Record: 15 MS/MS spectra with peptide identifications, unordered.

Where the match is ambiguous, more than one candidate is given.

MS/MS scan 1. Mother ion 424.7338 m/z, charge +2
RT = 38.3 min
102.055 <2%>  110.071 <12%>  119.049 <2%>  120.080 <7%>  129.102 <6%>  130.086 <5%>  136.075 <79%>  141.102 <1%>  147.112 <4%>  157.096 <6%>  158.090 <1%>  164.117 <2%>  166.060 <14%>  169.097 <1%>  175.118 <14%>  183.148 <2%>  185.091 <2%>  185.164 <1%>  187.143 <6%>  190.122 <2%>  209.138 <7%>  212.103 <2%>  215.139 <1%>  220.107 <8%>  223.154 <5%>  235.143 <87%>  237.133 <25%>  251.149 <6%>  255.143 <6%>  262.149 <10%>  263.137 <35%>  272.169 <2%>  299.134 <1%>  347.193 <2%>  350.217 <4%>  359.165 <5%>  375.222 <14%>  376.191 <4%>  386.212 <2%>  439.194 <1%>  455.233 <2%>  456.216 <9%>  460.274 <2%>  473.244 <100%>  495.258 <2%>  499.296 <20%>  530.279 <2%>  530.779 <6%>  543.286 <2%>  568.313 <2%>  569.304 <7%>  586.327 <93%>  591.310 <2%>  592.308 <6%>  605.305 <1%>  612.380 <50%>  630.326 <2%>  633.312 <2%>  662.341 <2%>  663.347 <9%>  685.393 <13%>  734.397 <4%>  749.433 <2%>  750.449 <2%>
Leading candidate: YVLPNSR (0.99)
Identified fragments: y4+ (473.244), y5+ (586.327), a2+ (235.143), imm Y (136.075), b2+ (263.137), y1+ (175.118), y6+ (685.393), y2+ (262.149), y4-NH3+ (456.216), b5-H2O+ (569.304), y3-NH3+ (359.165), y3+ (376.191), internal PN (212.103), y4-H2O+ (455.233), y5-H2O+ (568.313), internal PNS (299.134), y1-NH3+ (158.090)

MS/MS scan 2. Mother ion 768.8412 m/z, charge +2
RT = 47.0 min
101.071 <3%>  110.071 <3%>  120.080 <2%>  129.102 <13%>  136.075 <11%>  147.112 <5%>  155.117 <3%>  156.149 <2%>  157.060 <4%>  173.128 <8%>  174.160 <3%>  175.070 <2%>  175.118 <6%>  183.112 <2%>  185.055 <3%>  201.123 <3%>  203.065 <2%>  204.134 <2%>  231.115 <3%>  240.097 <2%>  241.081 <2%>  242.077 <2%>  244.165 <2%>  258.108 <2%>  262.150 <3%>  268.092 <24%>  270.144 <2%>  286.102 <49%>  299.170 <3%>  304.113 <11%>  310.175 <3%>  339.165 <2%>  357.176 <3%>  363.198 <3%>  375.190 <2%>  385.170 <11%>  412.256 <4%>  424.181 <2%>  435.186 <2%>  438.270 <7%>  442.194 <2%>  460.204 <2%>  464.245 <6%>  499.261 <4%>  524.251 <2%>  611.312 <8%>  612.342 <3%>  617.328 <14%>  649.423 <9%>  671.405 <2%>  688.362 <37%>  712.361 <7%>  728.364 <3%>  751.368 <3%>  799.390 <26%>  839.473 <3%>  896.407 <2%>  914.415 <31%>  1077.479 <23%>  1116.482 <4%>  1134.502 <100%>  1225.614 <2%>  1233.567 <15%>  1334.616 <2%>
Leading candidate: DSTVGYDSTFTTSR (0.99)
Identified fragments: y10+ (1134.502), b3-H2O+ (286.102), y8+ (914.415), y7+ (799.390), y9+ (1077.479), y11+ (1233.567), b3+ (304.113), imm Y (136.075), b4-H2O+ (385.170), internal TV-CO (173.128), y5+ (611.312), y6+ (712.361), y4+ (464.245), y1+ (175.118), y10-H2O+ (1116.482), y3+ (363.198), b2-H2O+ (185.055), internal TV (201.123), y2+ (262.150), internal VGYD (435.186), b2+ (203.065), b5+ (460.204), b5-H2O+ (442.194), internal TV-H2O (183.112), imm F (120.080), y8-H2O+ (896.407), a2+ (175.070), y12+ (1334.616)

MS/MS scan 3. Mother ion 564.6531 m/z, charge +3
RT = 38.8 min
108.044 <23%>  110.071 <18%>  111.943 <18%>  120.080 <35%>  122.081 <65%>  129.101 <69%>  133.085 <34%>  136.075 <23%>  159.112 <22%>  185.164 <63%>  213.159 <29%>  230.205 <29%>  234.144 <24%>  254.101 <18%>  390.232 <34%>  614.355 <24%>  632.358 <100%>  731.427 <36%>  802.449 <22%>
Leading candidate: VLVMYLGNAVELGVSK (0.90)
Identified fragments: y6+ (632.358), y1-H2O+ (129.101), a2+ (185.164), y7+ (731.427), y4+ (390.232), b2+ (213.159), y2+ (234.144), imm Y (136.075)

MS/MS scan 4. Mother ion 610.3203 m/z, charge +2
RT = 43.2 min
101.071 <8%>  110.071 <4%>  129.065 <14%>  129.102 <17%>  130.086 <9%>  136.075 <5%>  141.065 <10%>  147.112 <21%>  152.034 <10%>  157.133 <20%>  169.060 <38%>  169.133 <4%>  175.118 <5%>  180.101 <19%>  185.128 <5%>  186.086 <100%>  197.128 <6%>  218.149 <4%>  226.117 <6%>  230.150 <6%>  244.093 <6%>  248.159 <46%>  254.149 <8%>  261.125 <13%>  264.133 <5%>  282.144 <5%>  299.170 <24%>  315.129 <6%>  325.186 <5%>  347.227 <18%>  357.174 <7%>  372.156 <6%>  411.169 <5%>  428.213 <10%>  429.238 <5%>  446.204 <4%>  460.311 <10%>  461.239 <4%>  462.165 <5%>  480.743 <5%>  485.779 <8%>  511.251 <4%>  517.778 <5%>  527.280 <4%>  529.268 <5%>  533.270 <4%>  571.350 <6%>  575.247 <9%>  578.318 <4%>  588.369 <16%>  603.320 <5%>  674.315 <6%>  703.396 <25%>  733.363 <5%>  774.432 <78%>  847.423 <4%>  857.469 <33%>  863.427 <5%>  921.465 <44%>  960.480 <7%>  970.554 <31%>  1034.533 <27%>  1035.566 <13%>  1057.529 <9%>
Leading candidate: GQLM(ox)ADQLVTK (0.99)
Identified fragments: b2+ (186.086), y7+ (774.432), y2+ (248.159), y8+ (921.465), b2-NH3+ (169.060), y8-CH4SO+ (857.469), y9-CH4SO+ (970.554), y6+ (703.396), b3+ (299.170), y1+ (147.112), y3+ (347.227), y1-H2O+ (129.102), y5+ (588.369), internal LM(ox) (261.125), y4+ (460.311), internal ADQL (428.213), y1-NH3+ (130.086), imm Q (101.071), y9-CH4SO++ (485.779), internal DQL (357.174), y2-H2O+ (230.150), internal ADQ (315.129), internal DQ (244.093), internal M(ox)ADQ (462.165), y9++ (517.778), y8-CH4SO++ (429.238), b3-NH3+ (282.144), y8++ (461.239), b4+ (446.204), parent-CH4SO++ (578.318)

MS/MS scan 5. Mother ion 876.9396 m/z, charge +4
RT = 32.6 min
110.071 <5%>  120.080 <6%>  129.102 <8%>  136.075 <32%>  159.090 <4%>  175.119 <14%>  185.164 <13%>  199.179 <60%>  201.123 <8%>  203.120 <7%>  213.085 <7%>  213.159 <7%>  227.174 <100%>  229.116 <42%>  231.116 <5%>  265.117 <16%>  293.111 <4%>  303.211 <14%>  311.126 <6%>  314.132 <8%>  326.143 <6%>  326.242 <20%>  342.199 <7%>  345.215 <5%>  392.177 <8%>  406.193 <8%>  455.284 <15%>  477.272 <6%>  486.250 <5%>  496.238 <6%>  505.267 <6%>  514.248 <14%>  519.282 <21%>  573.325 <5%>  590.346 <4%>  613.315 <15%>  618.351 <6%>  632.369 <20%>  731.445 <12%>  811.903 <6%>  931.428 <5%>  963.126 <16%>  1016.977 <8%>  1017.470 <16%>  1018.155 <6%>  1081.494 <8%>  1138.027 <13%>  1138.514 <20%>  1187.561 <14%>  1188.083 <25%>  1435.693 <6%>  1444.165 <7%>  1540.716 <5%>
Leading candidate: ILVEYPDTSLVIEGHTDSTGSDTTNQVLSEKR (0.90)
Identified fragments: b2+ (227.174), a2+ (199.179), internal VE (229.116), imm Y (136.075), y4+ (519.282), b3+ (326.242), y5+ (632.369), internal EY-CO (265.117), y27+++ (963.126), y28+++ (1017.470), internal PDTSLV (613.315), b4+ (455.284), internal PDTSL (514.248), y22++ (1187.561), y1+ (175.119), y2+ (303.211), internal LV-CO (185.164), y21++ (1138.027), y6+ (731.445), internal SL (201.123), internal PDT (314.132), y20++ (1081.494), internal VEY (392.177), y19++ (1016.977), y27++ (1444.165), internal LVE (342.199), internal PD (213.085), internal LV (213.159), y15++ (811.903), y27-NH3++ (1435.693), b5+ (618.351), imm H (110.071), internal EY (293.111)

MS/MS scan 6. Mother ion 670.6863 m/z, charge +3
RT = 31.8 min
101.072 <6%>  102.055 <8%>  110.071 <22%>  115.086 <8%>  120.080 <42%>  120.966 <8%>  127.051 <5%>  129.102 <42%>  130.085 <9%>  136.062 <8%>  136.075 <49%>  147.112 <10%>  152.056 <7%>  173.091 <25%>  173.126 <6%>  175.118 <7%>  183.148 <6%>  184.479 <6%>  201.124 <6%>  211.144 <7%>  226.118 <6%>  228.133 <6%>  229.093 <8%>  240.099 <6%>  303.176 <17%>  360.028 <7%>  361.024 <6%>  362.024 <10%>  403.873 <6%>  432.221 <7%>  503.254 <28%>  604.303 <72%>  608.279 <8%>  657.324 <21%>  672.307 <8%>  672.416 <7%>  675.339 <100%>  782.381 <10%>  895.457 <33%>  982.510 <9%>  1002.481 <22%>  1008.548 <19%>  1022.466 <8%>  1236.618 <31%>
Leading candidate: AAYPHLEIIGGNVATAEGAR (0.99)
Identified fragments: y7+ (675.339), y6+ (604.303), imm Y (136.075), b8+ (895.457), b12+ (1236.618), y5+ (503.254), internal AT (173.091), imm H (110.071), y11+ (1002.481), y7-H2O+ (657.324), b9+ (1008.548), y3+ (303.176), b7+ (782.381), internal GGN (229.093), a2+ (115.086), imm E (102.055), y4+ (432.221), y1+ (175.118), internal IGG (228.133)

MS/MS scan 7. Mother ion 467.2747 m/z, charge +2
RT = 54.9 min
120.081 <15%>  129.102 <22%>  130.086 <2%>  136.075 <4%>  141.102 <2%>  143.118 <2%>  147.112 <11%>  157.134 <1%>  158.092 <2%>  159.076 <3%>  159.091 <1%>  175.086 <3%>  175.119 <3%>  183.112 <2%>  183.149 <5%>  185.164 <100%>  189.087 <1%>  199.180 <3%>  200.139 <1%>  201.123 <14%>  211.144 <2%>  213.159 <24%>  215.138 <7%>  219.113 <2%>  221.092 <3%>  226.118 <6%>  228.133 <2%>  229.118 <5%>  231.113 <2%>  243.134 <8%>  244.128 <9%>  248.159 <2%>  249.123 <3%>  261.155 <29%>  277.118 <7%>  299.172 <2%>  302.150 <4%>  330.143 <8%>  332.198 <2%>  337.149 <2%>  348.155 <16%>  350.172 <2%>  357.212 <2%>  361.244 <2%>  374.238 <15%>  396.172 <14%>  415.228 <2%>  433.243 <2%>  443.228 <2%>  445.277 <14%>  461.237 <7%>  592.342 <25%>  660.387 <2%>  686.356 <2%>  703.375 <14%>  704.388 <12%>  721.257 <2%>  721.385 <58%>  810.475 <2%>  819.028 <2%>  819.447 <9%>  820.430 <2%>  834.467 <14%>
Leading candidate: VIEFALNK (0.99)
Identified fragments: a2+ (185.164), y6+ (721.385), y2+ (261.155), y5+ (592.342), b2+ (213.159), y1-H2O+ (129.102), internal EFA (348.155), imm F (120.081), y3+ (374.238), y6-H2O+ (703.375), y4+ (445.277), y7+ (834.467), y1+ (147.112), y2-NH3+ (244.128), internal EFA-H2O (330.143), internal IE (243.134), internal IEFA (461.237), internal EF (277.118), internal IE-CO (215.138), internal EF-CO (249.123), internal LN (228.133), internal FAL (332.198), y1-NH3+ (130.086), internal FA (219.113), internal ALN (299.172), y3-NH3+ (357.212), internal LN-CO (200.139)

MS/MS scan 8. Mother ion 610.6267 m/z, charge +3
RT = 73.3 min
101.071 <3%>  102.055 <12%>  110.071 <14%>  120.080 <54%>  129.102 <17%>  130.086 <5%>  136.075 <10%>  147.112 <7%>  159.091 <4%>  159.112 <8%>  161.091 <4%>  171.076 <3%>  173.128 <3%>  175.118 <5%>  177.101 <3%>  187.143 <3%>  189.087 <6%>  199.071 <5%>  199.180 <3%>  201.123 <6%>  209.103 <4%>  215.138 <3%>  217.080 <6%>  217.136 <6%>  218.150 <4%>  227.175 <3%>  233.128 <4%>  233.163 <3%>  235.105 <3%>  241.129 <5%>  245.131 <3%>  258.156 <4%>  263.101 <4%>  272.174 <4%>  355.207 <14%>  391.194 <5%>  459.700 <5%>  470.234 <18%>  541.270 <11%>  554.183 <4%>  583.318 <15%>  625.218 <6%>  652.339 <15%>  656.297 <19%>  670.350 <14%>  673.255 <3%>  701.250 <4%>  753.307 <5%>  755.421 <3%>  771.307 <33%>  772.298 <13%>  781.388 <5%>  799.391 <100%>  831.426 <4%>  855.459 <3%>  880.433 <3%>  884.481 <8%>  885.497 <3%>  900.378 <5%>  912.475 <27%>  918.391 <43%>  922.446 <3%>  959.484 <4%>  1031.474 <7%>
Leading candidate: TRPDLSEIFDDADHAK (0.99)
Identified fragments: b7+ (799.391), imm F (120.080), y8+ (918.391), b8+ (912.475), y6+ (656.297), b4+ (470.234), y1-H2O+ (129.102), b6-H2O+ (652.339), b5+ (583.318), b3+ (355.207), b6+ (670.350), imm H (110.071), imm E (102.055), y5+ (541.270), a8+ (884.481), y1+ (147.112), y9+ (1031.474), internal SE (217.080), y2-NH3+ (201.123), internal SE-CO (189.087), y8-H2O+ (900.378), b7-H2O+ (781.388), y1-NH3+ (130.086), b7-H2O++ (391.194), y8++ (459.700), b2-NH3+ (241.129), y7-H2O+ (753.307), internal SE-H2O (199.071), y2+ (218.150), internal HA (209.103), internal FD (263.101), b2+ (258.156), internal FD-CO (235.105)

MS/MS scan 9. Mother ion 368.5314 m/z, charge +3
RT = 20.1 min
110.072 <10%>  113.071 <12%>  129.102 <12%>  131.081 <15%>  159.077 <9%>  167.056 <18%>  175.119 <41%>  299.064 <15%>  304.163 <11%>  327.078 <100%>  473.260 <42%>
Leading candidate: GTKREEVER (0.90)
Identified fragments: y7++ (473.260), y1+ (175.119), a2+ (131.081), y2+ (304.163), b2+ (159.077)

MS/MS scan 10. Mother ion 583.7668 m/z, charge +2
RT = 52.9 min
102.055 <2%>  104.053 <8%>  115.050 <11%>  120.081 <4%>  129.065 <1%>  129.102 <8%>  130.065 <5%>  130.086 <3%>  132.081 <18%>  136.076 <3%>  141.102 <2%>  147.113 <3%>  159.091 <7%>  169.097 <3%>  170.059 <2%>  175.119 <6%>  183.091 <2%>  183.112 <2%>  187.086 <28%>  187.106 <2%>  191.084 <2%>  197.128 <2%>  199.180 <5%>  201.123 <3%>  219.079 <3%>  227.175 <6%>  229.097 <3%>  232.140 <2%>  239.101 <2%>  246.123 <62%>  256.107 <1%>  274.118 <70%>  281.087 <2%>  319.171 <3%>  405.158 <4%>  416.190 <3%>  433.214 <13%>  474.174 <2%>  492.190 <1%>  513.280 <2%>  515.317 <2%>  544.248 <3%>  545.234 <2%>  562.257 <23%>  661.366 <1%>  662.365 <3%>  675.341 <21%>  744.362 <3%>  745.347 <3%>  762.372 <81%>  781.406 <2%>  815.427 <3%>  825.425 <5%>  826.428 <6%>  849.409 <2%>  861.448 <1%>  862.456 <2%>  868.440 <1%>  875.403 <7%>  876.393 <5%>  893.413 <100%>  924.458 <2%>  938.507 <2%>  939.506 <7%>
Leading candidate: SWMSLENSGR (0.99)
Identified fragments: y8+ (893.413), y7+ (762.372), b2+ (274.118), a2+ (246.123), y5+ (562.257), y6+ (675.341), y4+ (433.214), imm M (104.053), y8-H2O+ (875.403), imm W (159.091), y1+ (175.119), y8-NH3+ (876.393), b3+ (405.158), y7-H2O+ (744.362), y7-NH3+ (745.347), y3+ (319.171), y4-NH3+ (416.190), y5-H2O+ (544.248), internal MS (219.079), internal SL (201.123), y2+ (232.140), internal MS-CO (191.084), y5-NH3+ (545.234), internal SL-H2O (183.112), imm E (102.055), b4+ (492.190), b2-H2O+ (256.107)

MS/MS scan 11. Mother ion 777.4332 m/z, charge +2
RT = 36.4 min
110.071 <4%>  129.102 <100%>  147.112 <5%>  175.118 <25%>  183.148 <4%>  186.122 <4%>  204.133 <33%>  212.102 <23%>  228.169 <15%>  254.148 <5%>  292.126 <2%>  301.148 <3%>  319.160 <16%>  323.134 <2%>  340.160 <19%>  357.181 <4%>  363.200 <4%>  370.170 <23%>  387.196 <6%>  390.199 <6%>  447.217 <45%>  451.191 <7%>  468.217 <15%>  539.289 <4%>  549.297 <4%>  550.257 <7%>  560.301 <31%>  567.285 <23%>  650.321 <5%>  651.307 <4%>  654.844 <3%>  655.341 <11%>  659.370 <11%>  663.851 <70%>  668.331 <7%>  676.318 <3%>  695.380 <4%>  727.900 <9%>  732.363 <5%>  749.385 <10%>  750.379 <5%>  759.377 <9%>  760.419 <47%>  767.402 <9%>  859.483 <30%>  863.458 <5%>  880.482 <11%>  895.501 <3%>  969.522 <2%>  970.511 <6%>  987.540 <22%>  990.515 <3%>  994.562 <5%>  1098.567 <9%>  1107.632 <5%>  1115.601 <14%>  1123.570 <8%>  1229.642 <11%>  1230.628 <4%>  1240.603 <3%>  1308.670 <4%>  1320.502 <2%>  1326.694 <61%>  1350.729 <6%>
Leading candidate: VKPNQQVTVIGADGK (0.99)
Identified fragments: y1-H2O+ (129.102), y13++ (663.851), y13+ (1326.694), y8+ (760.419), y5+ (447.217), y2+ (204.133), y6+ (560.301), y9+ (859.483), internal PNQQV (567.285), internal PN (212.102), y10+ (987.540), internal PNQ (340.160), y3+ (319.160), b2+ (228.169), internal PNQQ (468.217), y11+ (1115.601), y12+ (1229.642), y13-NH3++ (655.341), y7+ (659.370), y14++ (727.900), y11-NH3+ (1098.567), internal PNQQVT (668.331), y4+ (390.199), b13+ (1350.729), y10-NH3+ (970.511), y1+ (147.112), b9+ (994.562), y2-H2O+ (186.122), y11-H2O++ (549.297), b6+ (695.380), y13-H2O++ (654.844), y3-H2O+ (301.148), b8+ (895.501), y10-H2O+ (969.522)

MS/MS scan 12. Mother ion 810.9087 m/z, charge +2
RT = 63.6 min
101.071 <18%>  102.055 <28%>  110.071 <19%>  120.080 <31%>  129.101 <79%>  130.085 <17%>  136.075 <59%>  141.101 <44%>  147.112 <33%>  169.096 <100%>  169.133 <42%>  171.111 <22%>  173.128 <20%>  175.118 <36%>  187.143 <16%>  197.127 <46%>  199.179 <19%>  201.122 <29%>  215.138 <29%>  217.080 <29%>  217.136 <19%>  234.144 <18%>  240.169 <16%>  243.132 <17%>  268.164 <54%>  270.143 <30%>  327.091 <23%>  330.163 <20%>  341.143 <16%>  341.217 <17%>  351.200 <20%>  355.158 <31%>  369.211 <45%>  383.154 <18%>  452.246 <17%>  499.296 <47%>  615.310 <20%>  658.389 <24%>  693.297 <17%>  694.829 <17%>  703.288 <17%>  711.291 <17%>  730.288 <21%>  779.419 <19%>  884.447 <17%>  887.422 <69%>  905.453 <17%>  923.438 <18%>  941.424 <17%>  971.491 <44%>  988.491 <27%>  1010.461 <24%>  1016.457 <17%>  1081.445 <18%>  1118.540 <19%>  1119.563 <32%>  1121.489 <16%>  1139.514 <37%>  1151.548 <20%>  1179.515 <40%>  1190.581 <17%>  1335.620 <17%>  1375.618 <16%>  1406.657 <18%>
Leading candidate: LLM(ox)EFSGNDVPNLR (0.90)
Identified fragments: y4+ (499.296), y9+ (971.491), y1+ (175.118), imm F (120.080), imm E (102.055), y11-H2O++ (615.310), a2+ (199.179), y10+ (1118.540), y8+ (884.447)

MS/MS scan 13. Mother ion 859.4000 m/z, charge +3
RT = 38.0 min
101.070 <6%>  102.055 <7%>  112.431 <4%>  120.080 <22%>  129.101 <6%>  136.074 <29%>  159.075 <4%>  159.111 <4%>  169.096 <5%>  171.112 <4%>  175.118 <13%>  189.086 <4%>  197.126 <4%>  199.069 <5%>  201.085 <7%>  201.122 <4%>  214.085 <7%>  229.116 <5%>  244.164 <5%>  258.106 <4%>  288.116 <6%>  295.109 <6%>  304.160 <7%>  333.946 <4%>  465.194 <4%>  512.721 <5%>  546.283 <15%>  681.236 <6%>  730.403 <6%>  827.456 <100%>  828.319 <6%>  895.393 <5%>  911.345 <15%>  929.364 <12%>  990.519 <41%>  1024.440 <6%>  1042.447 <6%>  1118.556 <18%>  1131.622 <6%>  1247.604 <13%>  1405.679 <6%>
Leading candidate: FM(ox)GEAEFTIESAEQYPAILEER (0.99)
Identified fragments: y7+ (827.456), y8+ (990.519), imm Y (136.074), imm F (120.080), y4+ (546.283), b8-H2O+ (911.345), y1+ (175.118), b8+ (929.364), internal EA (201.085), y2+ (304.160), imm E (102.055), imm Q (101.070), b2+ (295.109), b9+ (1042.447), y12+ (1405.679), internal ESA (288.116), b7+ (828.319), y6+ (730.403), b9-H2O+ (1024.440), internal PA (169.096), internal SA (159.075), internal EQ (258.106)

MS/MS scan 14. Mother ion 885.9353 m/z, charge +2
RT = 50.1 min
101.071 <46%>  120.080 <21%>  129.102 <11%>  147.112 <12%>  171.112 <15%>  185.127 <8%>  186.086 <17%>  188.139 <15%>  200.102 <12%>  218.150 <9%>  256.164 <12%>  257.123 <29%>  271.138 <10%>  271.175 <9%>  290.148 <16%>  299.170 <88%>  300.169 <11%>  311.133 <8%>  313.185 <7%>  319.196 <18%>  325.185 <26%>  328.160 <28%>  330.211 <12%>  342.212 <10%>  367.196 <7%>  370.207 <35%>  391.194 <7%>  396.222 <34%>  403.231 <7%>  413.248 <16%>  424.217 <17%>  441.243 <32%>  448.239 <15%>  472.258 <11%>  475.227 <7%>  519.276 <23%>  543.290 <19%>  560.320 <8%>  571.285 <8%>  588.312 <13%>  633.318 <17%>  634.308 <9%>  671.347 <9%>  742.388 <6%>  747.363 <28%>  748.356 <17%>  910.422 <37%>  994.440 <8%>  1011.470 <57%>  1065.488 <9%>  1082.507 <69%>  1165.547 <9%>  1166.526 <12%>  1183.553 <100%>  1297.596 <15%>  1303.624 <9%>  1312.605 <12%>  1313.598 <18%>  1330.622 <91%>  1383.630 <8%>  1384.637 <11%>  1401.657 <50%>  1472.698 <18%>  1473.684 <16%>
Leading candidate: LGQAAFTATYNNAETAK (0.99)
Identified fragments: y11+ (1183.553), y12+ (1330.622), b3+ (299.170), y10+ (1082.507), y9+ (1011.470), y13+ (1401.657), imm Q (101.071), y8+ (910.422), b4+ (370.207), b5+ (441.243), internal GQA (257.123), y7+ (747.363), internal GQAA (328.160), y5+ (519.276), imm F (120.080), y3+ (319.196), y14+ (1472.698), y12-NH3+ (1313.598), internal GQ (186.086), y6+ (633.318), b5-NH3+ (424.217), a5+ (413.248), internal AAF (290.148), b2+ (171.112), y4+ (448.239), b6+ (588.312), y11-NH3+ (1166.526), internal QA (200.102), y1+ (147.112), y12-H2O+ (1312.605), y1-H2O+ (129.102), y13-NH3+ (1384.637), internal QAA (271.138), a4+ (342.212), y2+ (218.150), y11-H2O+ (1165.547), a3+ (271.175), b7-H2O+ (671.347), y10-NH3+ (1065.488), a6+ (560.320), b6-NH3+ (571.285), y9-NH3+ (994.440), internal AAFT (391.194), b8-H2O+ (742.388)

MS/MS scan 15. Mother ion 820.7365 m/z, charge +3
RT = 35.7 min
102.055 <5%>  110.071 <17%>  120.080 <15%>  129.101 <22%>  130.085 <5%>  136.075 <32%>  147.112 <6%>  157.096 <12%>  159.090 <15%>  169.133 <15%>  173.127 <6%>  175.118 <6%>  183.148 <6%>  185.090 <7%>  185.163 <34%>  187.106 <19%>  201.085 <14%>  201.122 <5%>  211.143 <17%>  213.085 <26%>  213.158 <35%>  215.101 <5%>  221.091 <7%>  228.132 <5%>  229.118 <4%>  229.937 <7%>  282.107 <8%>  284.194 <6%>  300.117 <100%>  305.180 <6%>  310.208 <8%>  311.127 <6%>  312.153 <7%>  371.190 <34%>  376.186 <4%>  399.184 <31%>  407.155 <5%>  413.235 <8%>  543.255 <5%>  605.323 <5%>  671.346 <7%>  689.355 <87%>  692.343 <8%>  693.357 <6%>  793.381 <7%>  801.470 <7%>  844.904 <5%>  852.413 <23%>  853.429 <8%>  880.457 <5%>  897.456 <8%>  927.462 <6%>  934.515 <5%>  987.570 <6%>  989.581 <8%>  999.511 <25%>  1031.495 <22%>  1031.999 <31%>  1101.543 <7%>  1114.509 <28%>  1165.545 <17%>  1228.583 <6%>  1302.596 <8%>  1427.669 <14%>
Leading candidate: SPDVPIVFMTAHGSIDTAVEAM(ox)R (0.90)
Identified fragments: b3+ (300.117), a4+ (371.190), b4+ (399.184), y19++ 13C (1031.999), y19++ (1031.495), y11+ (1165.545), imm H (110.071), imm F (120.080), a2+ (157.096), internal VPI (310.208), b3-H2O+ (282.107), y12+ (1302.596), y6+ (692.343), y7+ (793.381), b2+ (185.090), internal PDV (312.153), y11-CH4SO+ (1101.543), y1+ (175.118), imm E (102.055)

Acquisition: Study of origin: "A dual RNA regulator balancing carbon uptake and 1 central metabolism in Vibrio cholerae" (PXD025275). The sample originates from Vibrio cholerae O1 biovar El Tor str. N16961. Anti-FLAG co-immunoprecipitation from mid-log LB cultures; SP3 cleanup, reduction, alkylation, trypsin digestion; nanoLC on Acclaim PepMap C18 (50 cm) coupled to Q Exactive Plus; Proteome Discoverer SequestHT search. The peptides come from proteins digested with trypsin. MS instrument: Q Exactive Plus | fragmentation: HCD.